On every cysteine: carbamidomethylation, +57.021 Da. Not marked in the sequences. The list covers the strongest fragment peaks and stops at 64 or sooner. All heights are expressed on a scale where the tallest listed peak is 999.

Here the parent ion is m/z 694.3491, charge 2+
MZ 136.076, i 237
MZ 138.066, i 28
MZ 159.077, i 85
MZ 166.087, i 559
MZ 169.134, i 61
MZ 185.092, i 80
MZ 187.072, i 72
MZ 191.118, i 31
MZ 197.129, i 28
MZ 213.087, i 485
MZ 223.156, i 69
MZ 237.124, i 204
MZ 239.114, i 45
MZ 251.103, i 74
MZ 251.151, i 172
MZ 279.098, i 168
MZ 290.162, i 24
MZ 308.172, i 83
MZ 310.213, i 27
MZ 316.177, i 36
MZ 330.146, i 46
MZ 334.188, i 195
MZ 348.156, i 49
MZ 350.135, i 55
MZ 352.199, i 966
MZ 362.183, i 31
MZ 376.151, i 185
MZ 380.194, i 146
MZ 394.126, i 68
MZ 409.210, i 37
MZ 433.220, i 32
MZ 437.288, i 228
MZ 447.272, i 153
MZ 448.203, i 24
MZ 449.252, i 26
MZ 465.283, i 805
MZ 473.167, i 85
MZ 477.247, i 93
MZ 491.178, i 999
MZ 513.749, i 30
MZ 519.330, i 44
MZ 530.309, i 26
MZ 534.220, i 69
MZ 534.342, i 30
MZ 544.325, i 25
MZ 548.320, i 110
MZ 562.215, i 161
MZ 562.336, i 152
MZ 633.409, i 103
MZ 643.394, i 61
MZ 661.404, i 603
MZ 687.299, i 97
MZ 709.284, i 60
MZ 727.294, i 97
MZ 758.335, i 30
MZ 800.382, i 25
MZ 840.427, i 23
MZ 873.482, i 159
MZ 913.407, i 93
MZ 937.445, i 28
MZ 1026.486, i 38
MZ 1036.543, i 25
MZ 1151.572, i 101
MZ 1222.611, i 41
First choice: LTHLPVPDYDAF
Chance of being right: 0.99
Other candidates: none
Modified residues: none; Precursor mass error: +1.2 ppm; Intensity explained: 86%; From protein: Pre-mRNA-splicing factor SPF27 (bcas-2, Q22417); Stretches of unproven order: L1-H3, P7-D8
Assignments: Imm-Y (136.076), int(DA-28) (159.077), y1 (166.087), int(PD-28) (185.092), int(DA) (187.072), b2-18 (197.129), int(PD) (213.087), int(HL-28) (223.156), y2 (237.124), int(TH) (239.114), int(DY-28) (251.103), int(HL) (251.151), int(DY) (279.098), int(LPV) (310.213), b3-18 (334.188), int(YDA) (350.135), b3 (352.199), int(PDY) (376.151), int(DYD) (394.126), int(PVPD) (409.210), a4 (437.288), b4-18 (447.272), int(THLP) (449.252), b4 (465.283), int(PDYD) (491.178), a5 (534.342), b5-18 (544.325), int(PDYDA) (562.215), b5 (562.336), a6 (633.409), b6-18 (643.394), b6 (661.404), int(PVPDYD) (687.299), y6-18 (709.284), y6 (727.294), b8 (873.482), b9 (1036.543), b10 (1151.572), b11 (1222.611)

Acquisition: Sampled organism(s): Caenorhabditis elegans. Experimental condition: strain: syp-4::ha(ie29); gfp::cosa-1(meIs8); genotype: HA-tagged SYP-4, GFP-tagged COSA-1; material: meiotic nuclei from germline; time: young adult (48 hours after L1); medium: peptone-enriched nematode growth medium with E. coli OP50; treatment: bait: anti-HA antibody (SYP-4::HA); extract: anti-HA immunoprecipitation, in-gel digestion. The protein sample was treated with chymotrypsin for digestion.